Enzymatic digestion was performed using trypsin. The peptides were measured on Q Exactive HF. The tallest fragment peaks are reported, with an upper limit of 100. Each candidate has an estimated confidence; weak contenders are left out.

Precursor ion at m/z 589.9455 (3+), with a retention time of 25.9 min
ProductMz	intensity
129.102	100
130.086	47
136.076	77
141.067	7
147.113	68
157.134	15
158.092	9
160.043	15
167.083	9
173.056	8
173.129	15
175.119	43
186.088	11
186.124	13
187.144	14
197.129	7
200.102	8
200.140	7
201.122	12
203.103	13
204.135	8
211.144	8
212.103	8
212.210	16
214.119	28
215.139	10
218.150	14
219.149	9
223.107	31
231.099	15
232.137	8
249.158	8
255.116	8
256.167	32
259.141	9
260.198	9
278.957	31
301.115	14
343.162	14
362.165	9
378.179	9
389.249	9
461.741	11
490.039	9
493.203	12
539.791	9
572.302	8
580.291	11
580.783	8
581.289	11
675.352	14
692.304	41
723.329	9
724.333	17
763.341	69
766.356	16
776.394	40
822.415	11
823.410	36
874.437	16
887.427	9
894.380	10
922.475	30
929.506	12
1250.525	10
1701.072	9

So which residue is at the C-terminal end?
K, lysine.

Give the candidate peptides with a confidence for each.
{"KNTPYAAQMAAQDC[Carbamidomethyl]AK": 0.99}

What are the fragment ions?
y1-H2O (129.102), y1-NH3 (130.086), imm Y (136.076), y1 (147.113), y2-H2O (200.140), y2-NH3 (201.122), y2 (218.150), y3 (378.179), y4 (493.203), b6 (675.352), y6 (692.304), y7 (763.341), b8 (874.437), y8 (894.380)